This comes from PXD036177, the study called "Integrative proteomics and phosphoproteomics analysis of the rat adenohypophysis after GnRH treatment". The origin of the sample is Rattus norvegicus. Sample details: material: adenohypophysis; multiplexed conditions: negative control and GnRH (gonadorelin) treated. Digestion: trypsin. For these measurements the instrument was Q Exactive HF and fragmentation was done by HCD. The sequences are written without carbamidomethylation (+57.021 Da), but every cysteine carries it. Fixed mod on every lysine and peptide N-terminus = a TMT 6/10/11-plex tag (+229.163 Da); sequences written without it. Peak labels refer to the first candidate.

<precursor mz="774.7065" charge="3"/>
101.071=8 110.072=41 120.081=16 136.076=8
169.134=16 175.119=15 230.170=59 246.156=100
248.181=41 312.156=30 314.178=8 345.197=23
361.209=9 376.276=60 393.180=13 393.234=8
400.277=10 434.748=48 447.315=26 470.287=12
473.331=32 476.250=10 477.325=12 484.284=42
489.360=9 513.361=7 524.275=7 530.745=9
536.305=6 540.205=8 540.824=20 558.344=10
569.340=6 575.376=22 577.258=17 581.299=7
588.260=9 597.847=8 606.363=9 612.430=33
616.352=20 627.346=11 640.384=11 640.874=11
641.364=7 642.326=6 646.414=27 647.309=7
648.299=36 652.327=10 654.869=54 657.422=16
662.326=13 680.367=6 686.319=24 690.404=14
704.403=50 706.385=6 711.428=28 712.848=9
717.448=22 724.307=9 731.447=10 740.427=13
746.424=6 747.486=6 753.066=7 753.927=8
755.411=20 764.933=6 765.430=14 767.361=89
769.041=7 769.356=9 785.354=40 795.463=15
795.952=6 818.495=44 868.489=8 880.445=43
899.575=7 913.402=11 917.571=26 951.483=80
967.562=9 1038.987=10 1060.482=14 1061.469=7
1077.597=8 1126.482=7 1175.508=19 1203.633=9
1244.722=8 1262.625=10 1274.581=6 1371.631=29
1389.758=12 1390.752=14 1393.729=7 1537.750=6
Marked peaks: {"175.12": "y1", "246.16": "y2", "577.26": "y5", "648.30": "y6", "785.35": "y7", "393.18": "y7(2+)", "1060.48": "y9", "530.75": "y9(2+)", "1175.51": "y10", "588.26": "y10(2+)", "1274.58": "y11", "1371.63": "y12", "686.32": "y12(2+)", "361.21": "b1", "524.28": "b2", "581.30": "b3", "652.33": "b4", "767.36": "b5", "880.45": "b6", "951.48": "b7", "1262.63": "b10", "1537.75": "b12", "1038.99": "b17(2+)", "312.16": "int(PVD)", "101.07": "imm. Q", "110.07": "imm. H", "120.08": "imm. F", "136.08": "imm. Y", "230.17": "tag ion"}
Peptide: MYGADLAPVDFQHASEDAR (0.99)
Mods: only the fixed ones | Chemical formula: C98[13C]4H153N26[15N]O33S | Theoretical neutral mass: 2321.0949 Da | Precursor mass error: +1.2 ppm | Matched intensity: 41% | Cleavages seen: 15 of 18 | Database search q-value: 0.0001 | Observed mass: 2321.098 Da